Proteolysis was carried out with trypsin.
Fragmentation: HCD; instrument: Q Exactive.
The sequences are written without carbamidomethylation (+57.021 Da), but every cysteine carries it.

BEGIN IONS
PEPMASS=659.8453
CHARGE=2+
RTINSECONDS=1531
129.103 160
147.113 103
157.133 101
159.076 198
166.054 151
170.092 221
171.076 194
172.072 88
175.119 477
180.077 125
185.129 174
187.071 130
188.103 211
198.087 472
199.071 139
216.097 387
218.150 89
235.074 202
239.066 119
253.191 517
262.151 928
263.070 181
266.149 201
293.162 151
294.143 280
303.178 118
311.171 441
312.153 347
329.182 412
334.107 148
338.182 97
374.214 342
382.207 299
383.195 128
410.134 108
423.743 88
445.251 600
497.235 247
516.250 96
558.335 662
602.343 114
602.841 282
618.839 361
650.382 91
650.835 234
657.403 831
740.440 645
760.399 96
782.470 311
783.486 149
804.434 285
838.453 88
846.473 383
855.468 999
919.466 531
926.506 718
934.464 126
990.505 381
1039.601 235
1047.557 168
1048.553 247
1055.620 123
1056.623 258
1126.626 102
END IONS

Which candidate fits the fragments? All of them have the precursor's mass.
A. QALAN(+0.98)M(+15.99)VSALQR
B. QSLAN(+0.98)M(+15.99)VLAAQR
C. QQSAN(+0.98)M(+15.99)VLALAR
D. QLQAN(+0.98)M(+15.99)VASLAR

The answer is B. The matched b and y ions number 2 for A, 11 for B, 1 for C and 2 for D.

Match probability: 0.99
Fragment assignments:
* 855.47 = y8-CH4SO
* 657.40 = y6
* 926.51 = y9-CH4SO
* 558.34 = y5
* 740.44 = y7-CH4SO
* 445.25 = y4
* 919.47 = y8
* 175.12 = y1
* 198.09 = b2-H2O
* 311.17 = b3-H2O
* 329.18 = b3
* 216.10 = b2
* 990.51 = y9
* 312.15 = b3-NH3
* 374.21 = y3
* 382.21 = b4-H2O
* 804.43 = y7
* 497.24 = b5-H2O
* 650.84 = precursor-H2O(2+)
* 188.10 = a2
* 235.07 = internal-N(+0.98)M(+15.99)-CO
* 159.08 = internal-AN(+0.98)-CO
* 263.07 = internal-N(+0.98)M(+15.99)
* 185.13 = internal-LA
* 334.11 = internal-AN(+0.98)M(+15.99)
* 199.07 = b2-NH3
* 187.07 = internal-AN(+0.98)
* 383.20 = b4-NH3
* 303.18 = y2
* 1126.63 = y11-CH4SO
* 157.13 = internal-LA-CO